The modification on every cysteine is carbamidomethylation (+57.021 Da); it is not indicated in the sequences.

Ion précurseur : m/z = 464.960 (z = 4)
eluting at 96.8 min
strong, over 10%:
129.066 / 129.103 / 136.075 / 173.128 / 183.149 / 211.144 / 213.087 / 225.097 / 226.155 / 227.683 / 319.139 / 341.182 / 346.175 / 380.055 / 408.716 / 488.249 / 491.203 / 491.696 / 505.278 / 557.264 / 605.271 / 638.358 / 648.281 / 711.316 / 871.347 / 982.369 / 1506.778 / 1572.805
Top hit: KPDFCPLQCPAHSHY (0.99)
Modified residues: only the fixed ones; Monoisotopic mass: 1855.8134 Da; Matched intensity: 65%; Residues whose order the peaks leave open: K1-P2, P6-Q8, P10-S13, H14-Y15
Fragment assignments: b_5 at 648.281, imm Y at 136.075, y_6 at 711.316, b_4 at 488.249, internal PL-CO at 183.149, y_10++ at 605.271, internal PD at 213.087, y_7 at 871.347, y_8-NH3++ at 491.696, b_3 at 341.182, y_8-H2O++ at 491.203, b_2 at 226.155, y_2 at 319.139, y_8-NH3 at 982.369, internal HS at 225.097, internal PL at 211.144

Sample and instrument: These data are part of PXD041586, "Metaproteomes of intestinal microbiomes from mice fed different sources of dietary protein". Sample details: strain: C57BL/6J; material: feces; treatment: 20% casein protein diet. Proteins were digested with trypsin. Instrument: Q Exactive HF, HCD.